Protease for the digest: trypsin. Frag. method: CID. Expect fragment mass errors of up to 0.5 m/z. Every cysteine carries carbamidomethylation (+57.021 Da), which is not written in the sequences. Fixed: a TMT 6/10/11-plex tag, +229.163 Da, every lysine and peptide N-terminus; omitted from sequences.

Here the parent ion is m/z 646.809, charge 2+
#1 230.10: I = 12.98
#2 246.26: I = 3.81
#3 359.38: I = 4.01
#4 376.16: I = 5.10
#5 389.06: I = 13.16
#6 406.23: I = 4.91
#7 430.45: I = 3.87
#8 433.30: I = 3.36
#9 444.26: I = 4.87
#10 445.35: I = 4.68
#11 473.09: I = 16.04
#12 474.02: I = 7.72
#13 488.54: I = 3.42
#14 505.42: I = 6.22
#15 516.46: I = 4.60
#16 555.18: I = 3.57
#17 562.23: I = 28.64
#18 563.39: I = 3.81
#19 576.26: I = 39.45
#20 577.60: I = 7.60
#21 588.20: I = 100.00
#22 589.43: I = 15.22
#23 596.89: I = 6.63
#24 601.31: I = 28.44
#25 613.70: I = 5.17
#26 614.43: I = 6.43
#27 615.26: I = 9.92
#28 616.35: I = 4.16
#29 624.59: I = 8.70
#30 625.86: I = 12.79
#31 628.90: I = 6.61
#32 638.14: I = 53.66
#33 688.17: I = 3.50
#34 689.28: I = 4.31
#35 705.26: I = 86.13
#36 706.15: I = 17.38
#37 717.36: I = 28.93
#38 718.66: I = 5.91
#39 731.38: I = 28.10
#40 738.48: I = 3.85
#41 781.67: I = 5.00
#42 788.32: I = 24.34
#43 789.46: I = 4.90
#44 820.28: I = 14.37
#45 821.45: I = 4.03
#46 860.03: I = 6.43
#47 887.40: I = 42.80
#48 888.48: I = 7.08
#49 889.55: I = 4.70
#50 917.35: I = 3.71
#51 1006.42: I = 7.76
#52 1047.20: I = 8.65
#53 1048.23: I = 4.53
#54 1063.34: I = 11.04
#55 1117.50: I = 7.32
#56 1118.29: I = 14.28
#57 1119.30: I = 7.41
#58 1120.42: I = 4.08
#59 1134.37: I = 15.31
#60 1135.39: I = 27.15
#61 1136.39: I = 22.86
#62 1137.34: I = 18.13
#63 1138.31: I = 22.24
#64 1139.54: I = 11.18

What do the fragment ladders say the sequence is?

With a charge of 2+, the precursor at m/z 646.809 amounts to 1291.603 Da as a neutral molecule.

y series, reading in from the C-terminus, initial value water plus a proton (19.018):
y? 406.23: +387.21 = an unassigned stretch
y? 576.26: +170.03 = a gap that could be A + V, or G + L/I
y? 705.26: +129.00 = E
y? 820.28: +115.02 = D
y? 1006.42: +186.14 = a gap that could be W, or A + D, or E + G, or S + V
Remaining mass between the last y ion and MH+: 286.19 = G with the terminal +229.16

Beginning at a proton (1.007), read the b ions from the N-terminus:
b? 473.09: +472.08 = a gap that could be D + Q, or E + N, or G + W, or R + S, after taking off the terminal +229.16
b? 588.20: +115.11 = D
b? 717.36: +129.16 = E
b? 788.32: +70.96 = A
b? 887.40: +99.08 = V
b? 1118.29: +230.89 = a gap that could be A + C(+57.02)
MH+ - H2O - last b ion: 156.31 = R

Reading, N- to C-terminus: G<186.14>DEAV<230.89>R (unresolved stretches are given as masses).

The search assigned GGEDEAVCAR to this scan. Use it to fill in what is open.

186.14: GE, 186.064 by calculation
230.89: C[Carbamidomethyl]A, 231.068 by calculation
Its calculated mass is 1291.603 Da, and the precursor gives 1291.603.

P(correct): 0.99
Fragment ions:
y3 +CAR	406.23
y5 +AV	576.26
y6 +E	705.26
y7 +D	820.28
y9 +GE	1006.42
b3 +GGE	473.09
b4 +D	588.20
b5 +E	717.36
b6 +A	788.32
b7 +V	887.40
b9 +CA	1118.29
y3-NH3	389.06
y6-NH3	688.17
a5	689.28
parent-H2O++	638.14
y6 isotope	706.15
b6 isotope	789.46
y7 isotope	821.45
b7 isotope	888.48
b9 isotope	1119.30